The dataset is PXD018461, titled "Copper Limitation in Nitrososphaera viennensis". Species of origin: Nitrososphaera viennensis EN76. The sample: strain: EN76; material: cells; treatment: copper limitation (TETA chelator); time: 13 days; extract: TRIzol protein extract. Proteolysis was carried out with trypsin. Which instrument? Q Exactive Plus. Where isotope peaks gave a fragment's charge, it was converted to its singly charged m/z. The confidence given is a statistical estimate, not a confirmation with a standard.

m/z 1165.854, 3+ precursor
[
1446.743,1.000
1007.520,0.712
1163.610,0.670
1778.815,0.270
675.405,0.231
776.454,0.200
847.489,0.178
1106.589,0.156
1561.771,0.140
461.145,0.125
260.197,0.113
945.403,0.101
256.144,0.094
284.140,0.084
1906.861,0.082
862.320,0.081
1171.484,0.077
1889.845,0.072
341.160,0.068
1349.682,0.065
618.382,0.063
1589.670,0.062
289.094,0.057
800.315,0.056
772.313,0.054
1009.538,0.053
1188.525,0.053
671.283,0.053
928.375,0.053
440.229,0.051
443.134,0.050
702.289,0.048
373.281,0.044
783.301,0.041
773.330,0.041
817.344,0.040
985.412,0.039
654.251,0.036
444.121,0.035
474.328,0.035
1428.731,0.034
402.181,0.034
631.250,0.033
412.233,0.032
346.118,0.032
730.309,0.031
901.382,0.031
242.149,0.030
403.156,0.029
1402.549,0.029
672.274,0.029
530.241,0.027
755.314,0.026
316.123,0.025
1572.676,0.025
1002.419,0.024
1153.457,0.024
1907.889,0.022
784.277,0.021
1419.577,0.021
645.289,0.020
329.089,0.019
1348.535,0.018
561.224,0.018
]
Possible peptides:
#1 NSNSGTQQQGWC[Carbamidomethyl]AGIQGC[Carbamidomethyl]DPWGVC[Carbamidomethyl]ATGGSTIIK [0.99]
Calculated monoisotopic mass: 3494.5402 Da
Matched intensity: 84%
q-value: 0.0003
Source protein: Uncharacterized protein (NVIE_020100, A0A060HRW2)
Precursor neutral mass: 3494.540 Da
Fragment assignments: {"y14+": 1446.743, "y10+": 1007.520, "y12+": 1163.610, "y17+": 1778.815, "y7+": 675.405, "y8+": 776.454, "y9+": 847.489, "y11+": 1106.589, "y15+": 1561.771, "internal QGC[Carbamidomethyl]D": 461.145, "y2+": 260.197, "b9+": 945.403, "internal PW-CO": 256.144, "internal PW": 284.140, "b11-NH3+": 1171.484, "y18-NH3+": 1889.845, "internal PWG": 341.160, "y13+": 1349.682, "y6+": 618.382, "b15+": 1589.670, "internal C[Carbamidomethyl]AG": 289.094, "b8-NH3+": 800.315, "b9-NH3+": 928.375, "internal PWGV": 440.229, "y3+": 373.281, "b8+": 817.344, "y4+": 474.328, "y14-H2O+": 1428.731, "internal C[Carbamidomethyl]AGI": 402.181, "internal QGC[Carbamidomethyl]": 346.118, "internal IQ": 242.149, "b4+": 403.156, "b13-NH3+": 1402.549, "b3+": 316.123, "b10+": 1002.419, "b13+": 1419.577, "b12+": 1348.535, "b6+": 561.224}